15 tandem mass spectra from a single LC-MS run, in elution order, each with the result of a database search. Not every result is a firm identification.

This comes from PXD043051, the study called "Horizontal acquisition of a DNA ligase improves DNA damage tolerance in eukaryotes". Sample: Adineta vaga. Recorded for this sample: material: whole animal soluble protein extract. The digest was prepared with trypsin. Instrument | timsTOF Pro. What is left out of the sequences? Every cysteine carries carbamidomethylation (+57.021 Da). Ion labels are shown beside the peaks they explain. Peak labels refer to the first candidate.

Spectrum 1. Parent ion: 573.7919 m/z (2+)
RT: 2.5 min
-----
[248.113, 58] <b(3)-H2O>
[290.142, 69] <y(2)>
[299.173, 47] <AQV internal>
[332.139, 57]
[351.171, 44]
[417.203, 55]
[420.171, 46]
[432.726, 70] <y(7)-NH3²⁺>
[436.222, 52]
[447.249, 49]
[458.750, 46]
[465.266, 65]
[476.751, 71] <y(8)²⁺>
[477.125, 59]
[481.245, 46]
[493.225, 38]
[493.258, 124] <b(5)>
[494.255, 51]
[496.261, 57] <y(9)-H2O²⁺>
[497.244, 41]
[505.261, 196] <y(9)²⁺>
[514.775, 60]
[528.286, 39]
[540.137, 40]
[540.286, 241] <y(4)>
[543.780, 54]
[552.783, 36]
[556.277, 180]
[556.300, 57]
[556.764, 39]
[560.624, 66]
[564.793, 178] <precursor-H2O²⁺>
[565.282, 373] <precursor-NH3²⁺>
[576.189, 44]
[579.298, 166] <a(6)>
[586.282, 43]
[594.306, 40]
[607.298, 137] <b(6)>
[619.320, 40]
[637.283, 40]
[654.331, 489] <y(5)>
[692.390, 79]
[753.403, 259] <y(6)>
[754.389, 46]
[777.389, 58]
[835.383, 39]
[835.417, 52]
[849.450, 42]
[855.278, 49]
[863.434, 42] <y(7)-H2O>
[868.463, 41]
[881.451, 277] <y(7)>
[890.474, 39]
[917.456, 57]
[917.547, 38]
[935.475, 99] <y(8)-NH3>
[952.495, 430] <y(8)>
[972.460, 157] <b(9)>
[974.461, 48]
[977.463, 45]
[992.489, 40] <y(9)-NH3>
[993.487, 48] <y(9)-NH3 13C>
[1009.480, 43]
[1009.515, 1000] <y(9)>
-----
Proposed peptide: HGAQVNHLDR, 99%
Mods: none
Molecular formula: C47H75N19O15
Intensity explained: 69%

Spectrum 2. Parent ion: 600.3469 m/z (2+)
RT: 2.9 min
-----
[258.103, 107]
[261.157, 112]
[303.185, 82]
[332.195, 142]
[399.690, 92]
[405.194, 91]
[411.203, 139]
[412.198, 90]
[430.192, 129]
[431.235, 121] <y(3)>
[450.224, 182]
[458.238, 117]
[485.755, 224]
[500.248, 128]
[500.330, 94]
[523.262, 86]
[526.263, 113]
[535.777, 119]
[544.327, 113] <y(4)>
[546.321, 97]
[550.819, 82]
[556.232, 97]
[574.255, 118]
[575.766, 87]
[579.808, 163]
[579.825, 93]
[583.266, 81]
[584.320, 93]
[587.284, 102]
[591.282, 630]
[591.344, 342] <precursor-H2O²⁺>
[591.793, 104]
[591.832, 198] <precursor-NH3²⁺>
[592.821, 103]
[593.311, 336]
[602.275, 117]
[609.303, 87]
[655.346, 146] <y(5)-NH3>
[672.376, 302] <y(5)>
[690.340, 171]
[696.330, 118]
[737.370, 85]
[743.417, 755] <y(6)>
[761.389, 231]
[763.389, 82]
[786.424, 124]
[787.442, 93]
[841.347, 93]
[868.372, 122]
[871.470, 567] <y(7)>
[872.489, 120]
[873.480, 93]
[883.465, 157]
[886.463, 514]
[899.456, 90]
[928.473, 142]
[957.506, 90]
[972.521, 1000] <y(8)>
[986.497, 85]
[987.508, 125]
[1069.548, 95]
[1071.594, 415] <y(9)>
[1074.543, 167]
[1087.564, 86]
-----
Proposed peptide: KVTQAQIQQR, 99%
Mods: none
Molecular formula: C50H90N18O16
Intensity explained: 35%

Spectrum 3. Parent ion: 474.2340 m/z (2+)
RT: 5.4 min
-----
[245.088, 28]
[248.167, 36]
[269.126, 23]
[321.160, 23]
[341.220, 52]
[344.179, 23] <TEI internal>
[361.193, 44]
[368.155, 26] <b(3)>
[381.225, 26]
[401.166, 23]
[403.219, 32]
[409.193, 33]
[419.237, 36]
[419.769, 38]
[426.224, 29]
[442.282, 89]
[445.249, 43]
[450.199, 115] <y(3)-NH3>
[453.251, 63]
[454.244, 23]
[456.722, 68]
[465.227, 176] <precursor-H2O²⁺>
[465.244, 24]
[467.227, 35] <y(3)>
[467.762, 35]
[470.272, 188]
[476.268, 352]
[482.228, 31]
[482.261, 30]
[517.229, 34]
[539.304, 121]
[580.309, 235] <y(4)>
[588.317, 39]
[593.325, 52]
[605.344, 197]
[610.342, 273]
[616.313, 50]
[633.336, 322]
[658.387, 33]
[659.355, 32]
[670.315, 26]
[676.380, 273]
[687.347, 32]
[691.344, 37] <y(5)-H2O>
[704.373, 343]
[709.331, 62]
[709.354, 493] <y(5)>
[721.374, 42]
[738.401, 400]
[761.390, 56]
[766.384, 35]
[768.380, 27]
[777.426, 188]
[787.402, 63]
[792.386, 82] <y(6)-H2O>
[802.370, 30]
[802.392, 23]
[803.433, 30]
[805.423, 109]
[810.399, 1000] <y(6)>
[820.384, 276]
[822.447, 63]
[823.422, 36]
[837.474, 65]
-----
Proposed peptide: HTEIYER, 90%
Mods: none
Molecular formula: C41H62N12O14
Intensity explained: 32%

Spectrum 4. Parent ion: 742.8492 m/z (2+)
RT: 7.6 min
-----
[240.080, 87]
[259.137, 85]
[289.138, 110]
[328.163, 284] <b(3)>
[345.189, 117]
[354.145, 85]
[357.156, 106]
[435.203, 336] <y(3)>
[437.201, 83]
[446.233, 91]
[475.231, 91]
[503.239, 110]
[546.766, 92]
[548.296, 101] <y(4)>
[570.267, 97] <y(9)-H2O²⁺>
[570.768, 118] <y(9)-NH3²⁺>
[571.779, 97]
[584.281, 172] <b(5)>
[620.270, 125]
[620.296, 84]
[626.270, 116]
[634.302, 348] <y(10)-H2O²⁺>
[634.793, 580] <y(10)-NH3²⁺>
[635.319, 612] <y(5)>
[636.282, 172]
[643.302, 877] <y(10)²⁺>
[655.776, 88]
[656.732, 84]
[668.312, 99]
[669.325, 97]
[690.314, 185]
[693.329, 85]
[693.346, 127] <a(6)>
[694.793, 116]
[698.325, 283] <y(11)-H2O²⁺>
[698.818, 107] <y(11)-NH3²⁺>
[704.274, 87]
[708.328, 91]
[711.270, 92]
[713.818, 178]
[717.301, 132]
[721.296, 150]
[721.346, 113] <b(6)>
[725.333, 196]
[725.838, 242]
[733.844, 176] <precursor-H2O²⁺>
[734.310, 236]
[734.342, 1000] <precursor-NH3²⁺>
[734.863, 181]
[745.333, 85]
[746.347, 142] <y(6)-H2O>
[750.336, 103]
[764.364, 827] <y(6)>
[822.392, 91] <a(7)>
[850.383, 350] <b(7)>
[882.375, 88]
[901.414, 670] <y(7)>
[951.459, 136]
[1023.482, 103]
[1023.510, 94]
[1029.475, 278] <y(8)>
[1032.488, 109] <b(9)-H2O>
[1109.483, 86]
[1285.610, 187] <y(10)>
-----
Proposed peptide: AQQQQHESIMER, 99%
Mods: none
Molecular formula: C59H97N21O22S
Intensity explained: 63%

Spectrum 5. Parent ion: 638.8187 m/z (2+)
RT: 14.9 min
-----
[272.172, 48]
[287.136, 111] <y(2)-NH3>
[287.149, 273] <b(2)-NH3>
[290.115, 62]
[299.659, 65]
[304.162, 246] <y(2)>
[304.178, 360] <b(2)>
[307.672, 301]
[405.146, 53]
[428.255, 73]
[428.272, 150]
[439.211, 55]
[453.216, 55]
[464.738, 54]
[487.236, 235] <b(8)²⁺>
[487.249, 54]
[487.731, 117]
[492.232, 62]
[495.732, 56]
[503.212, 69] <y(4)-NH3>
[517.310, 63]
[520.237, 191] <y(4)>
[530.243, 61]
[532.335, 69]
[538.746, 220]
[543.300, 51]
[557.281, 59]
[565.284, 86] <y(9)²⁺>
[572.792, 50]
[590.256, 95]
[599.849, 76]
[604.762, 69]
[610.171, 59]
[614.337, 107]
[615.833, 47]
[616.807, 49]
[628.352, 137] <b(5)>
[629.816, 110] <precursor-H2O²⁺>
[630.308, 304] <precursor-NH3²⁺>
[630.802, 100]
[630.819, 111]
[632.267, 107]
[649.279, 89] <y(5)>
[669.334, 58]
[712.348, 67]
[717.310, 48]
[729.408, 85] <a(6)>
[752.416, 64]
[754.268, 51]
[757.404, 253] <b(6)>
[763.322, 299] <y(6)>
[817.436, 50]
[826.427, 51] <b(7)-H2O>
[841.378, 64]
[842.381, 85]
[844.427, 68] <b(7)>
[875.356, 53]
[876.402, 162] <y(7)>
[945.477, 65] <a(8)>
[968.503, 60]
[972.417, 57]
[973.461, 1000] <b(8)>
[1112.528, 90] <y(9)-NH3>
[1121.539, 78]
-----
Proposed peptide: FRPLNESEER, 99%
Mods: none
Molecular formula: C54H85N17O19
Intensity explained: 56%
Likely also present: AMSMEDADRPR, 2+, precursor 639.78. Ions: 272.172: y(2); 290.115: b(3); 428.272: y(3); 543.300: y(4); 614.337: y(5)

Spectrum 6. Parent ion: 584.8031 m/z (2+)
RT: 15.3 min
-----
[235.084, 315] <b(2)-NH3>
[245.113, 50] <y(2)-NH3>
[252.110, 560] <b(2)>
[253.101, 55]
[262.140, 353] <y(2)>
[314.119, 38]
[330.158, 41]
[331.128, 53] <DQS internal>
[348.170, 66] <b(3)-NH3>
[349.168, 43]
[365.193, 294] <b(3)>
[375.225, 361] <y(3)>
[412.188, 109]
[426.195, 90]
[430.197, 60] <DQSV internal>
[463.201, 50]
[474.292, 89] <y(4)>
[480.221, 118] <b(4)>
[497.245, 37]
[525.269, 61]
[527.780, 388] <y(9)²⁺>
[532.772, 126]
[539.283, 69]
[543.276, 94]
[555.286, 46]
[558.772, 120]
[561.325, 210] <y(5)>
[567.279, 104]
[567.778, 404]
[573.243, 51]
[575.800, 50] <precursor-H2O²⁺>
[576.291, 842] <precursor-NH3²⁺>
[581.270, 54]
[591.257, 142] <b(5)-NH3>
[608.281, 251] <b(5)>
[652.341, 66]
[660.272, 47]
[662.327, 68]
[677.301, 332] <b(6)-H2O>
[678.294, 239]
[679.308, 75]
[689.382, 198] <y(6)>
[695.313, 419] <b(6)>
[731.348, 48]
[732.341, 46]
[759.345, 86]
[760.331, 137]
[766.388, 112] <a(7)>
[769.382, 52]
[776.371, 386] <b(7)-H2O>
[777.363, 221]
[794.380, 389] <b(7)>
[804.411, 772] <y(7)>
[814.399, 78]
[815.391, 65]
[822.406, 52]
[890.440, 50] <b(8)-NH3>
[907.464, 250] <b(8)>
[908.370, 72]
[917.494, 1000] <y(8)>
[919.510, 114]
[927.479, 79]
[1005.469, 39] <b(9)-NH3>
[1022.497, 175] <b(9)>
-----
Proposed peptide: NHIDQSVIDK, 99%
Mods: none
Molecular formula: C49H81N15O18
Intensity explained: 73%

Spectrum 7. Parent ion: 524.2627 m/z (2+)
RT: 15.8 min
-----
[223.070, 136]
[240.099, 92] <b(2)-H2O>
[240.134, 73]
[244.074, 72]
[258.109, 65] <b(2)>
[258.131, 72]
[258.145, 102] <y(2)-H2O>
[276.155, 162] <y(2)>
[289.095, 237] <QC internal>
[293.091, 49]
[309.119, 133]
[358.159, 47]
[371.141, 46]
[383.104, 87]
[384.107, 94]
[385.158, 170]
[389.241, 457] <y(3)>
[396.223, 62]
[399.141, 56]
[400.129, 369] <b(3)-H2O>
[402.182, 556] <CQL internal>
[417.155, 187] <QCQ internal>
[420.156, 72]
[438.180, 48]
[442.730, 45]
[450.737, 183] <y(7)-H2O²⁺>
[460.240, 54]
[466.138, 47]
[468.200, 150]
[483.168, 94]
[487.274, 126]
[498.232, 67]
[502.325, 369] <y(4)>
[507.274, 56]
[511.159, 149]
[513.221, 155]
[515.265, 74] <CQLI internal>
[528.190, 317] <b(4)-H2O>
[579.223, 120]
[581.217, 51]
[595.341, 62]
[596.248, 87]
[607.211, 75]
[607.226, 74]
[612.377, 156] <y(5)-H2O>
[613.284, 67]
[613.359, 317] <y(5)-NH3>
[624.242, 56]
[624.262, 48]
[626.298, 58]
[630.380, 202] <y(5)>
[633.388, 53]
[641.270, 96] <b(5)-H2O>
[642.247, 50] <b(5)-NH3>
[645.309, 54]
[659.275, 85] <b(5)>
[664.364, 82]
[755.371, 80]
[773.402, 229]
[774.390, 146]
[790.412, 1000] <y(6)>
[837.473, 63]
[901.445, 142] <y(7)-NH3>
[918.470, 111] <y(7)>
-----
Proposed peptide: EQCQLIEK, 99%
Mods: only the fixed ones
Molecular formula: C43H74N12O16S
Intensity explained: 60%

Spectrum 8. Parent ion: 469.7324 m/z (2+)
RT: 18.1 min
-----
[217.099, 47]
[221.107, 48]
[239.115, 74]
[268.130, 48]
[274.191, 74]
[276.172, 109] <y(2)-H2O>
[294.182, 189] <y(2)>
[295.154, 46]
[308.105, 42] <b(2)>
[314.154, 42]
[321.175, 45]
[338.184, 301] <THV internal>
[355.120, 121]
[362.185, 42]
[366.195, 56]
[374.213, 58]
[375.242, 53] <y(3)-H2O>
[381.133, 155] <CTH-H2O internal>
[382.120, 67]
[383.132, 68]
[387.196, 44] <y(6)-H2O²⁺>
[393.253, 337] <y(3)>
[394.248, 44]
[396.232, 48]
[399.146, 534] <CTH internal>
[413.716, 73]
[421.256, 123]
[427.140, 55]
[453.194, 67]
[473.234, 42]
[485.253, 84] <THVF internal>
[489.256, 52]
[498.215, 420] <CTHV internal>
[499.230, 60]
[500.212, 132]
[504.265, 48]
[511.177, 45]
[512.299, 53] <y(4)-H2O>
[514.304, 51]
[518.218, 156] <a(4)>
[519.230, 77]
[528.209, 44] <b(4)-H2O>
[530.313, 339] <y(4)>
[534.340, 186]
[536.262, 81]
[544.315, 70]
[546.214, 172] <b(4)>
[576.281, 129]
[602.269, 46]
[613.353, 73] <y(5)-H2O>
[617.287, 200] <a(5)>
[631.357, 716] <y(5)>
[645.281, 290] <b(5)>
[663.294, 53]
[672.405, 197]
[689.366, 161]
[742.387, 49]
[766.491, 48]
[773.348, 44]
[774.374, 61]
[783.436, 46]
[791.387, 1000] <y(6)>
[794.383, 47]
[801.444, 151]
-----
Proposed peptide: FCTHVFK, 99%
Mods: only the fixed ones
Molecular formula: C44H63N11O10S
Intensity explained: 63%

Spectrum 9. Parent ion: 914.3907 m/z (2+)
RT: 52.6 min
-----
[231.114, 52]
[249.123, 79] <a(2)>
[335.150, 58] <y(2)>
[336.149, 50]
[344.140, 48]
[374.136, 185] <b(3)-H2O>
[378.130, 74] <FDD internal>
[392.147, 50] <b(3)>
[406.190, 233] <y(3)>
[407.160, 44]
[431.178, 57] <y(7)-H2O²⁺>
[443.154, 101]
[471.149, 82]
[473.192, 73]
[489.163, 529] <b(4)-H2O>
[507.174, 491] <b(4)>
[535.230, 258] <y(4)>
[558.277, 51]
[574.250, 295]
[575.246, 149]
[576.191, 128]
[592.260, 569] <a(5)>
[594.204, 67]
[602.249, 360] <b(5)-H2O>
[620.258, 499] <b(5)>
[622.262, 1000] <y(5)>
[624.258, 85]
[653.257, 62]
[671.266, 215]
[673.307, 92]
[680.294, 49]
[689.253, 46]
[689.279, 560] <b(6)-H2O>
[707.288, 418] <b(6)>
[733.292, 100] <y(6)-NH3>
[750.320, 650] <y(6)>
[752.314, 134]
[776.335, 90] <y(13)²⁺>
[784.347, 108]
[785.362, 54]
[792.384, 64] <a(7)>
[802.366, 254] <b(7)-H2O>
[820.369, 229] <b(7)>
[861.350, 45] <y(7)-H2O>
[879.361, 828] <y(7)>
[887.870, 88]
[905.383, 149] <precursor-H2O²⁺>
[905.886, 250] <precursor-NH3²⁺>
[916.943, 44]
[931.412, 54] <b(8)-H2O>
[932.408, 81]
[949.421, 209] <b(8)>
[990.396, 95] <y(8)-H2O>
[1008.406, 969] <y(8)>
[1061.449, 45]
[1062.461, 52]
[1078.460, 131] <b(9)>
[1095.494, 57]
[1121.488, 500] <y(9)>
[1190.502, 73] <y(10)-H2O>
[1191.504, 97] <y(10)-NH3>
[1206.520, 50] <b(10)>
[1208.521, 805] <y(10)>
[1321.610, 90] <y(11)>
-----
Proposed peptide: EFDDLSLEEQSEACR, 50%; or EFDDLSIEEQSEACR, 50%
I/L variants: identical fragment masses.

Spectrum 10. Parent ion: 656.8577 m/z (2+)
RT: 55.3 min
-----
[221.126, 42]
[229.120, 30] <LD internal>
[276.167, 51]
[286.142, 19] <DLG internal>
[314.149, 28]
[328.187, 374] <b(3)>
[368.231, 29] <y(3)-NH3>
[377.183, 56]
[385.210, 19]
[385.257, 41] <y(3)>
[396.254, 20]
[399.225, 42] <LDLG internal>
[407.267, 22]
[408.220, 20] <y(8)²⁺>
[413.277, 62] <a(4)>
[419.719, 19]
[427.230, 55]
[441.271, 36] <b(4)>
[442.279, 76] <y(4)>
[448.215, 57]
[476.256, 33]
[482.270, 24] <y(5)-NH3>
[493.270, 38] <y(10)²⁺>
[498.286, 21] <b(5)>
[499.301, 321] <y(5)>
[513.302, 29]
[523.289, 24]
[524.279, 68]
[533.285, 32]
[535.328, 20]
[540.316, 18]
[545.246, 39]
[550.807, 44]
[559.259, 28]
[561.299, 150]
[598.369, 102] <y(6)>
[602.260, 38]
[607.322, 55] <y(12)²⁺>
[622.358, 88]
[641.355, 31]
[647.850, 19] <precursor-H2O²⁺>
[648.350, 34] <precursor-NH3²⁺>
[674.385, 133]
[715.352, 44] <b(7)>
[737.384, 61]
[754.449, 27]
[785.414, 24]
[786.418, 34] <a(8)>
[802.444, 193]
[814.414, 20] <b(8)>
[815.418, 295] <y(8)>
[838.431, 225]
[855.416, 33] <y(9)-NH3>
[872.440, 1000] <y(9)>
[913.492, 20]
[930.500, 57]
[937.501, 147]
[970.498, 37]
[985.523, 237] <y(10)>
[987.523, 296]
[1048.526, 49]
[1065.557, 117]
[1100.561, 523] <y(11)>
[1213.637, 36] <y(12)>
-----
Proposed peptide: VLDLGCGVGGPLR, 50%; or VLDIGCGVGGPLR, 50%
I/L variants: identical fragment masses.

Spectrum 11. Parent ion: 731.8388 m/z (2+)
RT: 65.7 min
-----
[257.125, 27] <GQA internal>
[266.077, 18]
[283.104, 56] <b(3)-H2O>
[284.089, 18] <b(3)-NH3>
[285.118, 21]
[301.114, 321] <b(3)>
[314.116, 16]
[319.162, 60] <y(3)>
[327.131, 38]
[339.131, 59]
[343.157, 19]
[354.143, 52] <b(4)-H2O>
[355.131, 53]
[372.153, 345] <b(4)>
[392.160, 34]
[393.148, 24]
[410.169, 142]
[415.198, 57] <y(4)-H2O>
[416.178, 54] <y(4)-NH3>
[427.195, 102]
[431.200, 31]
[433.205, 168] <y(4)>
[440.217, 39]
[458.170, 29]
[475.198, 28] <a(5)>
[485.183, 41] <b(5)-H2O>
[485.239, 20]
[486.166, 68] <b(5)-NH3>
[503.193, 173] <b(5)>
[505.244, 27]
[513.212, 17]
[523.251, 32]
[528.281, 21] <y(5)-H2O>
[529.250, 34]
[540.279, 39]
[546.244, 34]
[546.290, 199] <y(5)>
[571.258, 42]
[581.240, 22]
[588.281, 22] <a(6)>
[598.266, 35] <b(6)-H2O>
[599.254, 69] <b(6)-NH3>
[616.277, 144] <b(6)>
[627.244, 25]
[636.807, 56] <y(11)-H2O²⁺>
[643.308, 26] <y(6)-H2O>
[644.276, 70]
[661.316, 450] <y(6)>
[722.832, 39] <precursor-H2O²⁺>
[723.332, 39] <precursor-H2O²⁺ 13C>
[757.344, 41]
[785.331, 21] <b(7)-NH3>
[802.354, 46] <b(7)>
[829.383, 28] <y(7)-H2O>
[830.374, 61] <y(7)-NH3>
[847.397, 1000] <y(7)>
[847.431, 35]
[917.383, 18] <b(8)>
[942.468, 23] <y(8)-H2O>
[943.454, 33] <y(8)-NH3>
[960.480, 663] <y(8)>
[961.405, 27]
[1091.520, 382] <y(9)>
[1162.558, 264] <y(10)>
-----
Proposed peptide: DGQAMLWDLNDGK, 99%
Mods: none
Molecular formula: C62H95N17O22S
Intensity explained: 82%

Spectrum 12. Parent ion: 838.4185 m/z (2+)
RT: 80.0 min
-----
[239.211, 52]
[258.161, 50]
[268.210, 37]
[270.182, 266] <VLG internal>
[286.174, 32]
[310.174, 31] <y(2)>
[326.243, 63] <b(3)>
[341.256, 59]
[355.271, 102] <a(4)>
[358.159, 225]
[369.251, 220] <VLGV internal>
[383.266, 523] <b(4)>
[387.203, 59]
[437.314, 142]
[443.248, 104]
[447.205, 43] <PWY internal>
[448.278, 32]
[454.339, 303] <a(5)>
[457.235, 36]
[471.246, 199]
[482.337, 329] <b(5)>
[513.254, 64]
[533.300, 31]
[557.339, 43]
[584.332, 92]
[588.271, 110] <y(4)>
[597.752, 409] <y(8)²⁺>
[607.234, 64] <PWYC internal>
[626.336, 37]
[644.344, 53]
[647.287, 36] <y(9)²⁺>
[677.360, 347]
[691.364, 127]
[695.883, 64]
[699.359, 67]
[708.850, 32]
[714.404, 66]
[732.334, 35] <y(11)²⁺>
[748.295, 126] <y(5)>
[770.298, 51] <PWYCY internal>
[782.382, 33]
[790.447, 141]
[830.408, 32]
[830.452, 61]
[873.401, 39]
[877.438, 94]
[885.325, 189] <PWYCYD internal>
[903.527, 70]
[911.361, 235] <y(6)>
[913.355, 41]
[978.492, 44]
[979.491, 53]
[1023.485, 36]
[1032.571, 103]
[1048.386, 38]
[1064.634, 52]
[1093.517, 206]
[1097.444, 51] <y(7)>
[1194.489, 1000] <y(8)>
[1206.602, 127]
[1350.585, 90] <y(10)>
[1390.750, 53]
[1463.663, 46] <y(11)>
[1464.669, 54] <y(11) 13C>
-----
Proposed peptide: LVLGVPWYCYDYK, 99%
Mods: only the fixed ones
Molecular formula: C82H114N16O20S
Intensity explained: 57%
Likely also present: WVTSGIELIGSTLGSR, 2+, precursor 838.45. Ions: 387.203: b(3); 644.344: b(6); 677.360: y(7); 790.447: y(8); 903.527: y(9); 1032.571: y(10); 1390.750: y(14)

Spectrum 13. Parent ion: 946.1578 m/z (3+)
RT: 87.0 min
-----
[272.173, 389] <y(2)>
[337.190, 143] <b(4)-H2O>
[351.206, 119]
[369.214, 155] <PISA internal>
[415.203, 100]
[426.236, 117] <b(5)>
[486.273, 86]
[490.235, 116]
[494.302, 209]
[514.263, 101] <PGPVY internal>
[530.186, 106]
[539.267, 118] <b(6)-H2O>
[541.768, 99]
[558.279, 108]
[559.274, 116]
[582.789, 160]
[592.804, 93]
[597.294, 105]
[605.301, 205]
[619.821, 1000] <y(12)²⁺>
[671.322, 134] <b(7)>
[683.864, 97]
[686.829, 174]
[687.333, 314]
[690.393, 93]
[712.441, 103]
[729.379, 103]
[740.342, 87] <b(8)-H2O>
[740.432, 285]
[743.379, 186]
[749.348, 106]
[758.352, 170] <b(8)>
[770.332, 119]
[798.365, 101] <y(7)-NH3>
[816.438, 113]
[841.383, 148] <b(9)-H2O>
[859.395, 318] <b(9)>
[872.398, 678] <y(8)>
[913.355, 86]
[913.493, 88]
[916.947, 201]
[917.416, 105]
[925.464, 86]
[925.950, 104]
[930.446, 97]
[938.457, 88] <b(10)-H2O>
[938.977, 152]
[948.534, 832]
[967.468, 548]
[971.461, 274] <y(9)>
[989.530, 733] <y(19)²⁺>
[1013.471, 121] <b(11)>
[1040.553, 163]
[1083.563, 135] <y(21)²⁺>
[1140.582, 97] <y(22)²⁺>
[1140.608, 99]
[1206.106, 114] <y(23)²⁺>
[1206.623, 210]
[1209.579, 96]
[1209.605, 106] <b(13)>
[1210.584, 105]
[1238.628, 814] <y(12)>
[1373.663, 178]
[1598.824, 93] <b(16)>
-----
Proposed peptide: GPISAMNSTPGPVYLLPGLVGSGFHDPR, 85%; or another sequence or form, 15%
Mods: none
Molecular formula: C128H198N34O37S
Intensity explained: 49%

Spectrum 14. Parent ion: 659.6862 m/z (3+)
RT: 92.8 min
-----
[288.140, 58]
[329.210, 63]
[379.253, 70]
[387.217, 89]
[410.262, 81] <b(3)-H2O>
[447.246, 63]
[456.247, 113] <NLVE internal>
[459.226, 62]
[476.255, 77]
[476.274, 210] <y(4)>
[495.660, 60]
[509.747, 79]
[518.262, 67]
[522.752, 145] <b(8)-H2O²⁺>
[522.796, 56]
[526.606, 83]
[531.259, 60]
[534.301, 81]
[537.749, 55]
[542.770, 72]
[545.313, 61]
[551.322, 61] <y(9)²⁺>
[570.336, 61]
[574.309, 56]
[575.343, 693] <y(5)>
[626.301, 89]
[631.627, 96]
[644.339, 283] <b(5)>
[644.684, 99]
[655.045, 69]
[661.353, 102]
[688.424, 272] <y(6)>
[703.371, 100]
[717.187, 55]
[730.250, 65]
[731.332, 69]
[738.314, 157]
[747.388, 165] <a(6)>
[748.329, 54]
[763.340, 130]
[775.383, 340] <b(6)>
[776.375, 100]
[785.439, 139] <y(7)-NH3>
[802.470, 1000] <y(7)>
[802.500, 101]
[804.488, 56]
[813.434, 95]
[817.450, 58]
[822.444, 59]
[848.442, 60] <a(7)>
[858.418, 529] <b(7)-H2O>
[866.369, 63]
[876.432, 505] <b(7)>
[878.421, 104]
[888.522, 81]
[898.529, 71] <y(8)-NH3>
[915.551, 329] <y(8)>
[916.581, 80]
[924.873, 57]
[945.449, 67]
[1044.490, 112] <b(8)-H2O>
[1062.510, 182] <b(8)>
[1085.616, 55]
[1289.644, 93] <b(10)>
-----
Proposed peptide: KWLTDMTWLNLVELSK, 99%
Mods: none
Molecular formula: C92H145N21O25S
Intensity explained: 62%

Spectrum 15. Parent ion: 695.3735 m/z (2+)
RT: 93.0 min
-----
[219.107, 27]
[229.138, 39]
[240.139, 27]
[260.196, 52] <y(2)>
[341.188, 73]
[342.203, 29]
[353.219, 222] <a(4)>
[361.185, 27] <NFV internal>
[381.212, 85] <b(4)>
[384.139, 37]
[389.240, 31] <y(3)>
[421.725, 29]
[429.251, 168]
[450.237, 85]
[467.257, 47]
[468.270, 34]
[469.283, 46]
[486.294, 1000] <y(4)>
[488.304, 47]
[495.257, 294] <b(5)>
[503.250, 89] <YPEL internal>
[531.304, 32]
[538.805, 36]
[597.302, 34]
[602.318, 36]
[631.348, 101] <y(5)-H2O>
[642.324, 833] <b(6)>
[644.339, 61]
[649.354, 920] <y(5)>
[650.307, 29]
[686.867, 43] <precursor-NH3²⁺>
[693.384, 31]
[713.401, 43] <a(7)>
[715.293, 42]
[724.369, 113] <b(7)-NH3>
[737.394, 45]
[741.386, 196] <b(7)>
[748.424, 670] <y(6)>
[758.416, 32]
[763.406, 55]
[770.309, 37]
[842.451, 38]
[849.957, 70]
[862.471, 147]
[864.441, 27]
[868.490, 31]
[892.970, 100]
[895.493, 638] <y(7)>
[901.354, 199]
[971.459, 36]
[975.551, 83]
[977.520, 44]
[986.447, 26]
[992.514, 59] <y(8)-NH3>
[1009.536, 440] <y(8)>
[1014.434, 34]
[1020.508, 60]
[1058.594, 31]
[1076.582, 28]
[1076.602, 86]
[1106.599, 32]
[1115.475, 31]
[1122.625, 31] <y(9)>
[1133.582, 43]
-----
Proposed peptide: [Gln->pyro-Glu]-QGVLNFVYPELK, 99%
Mods: cyclisation to pyroglutamate on the N-terminus
Molecular formula: C67H100N14O18
Intensity explained: 72%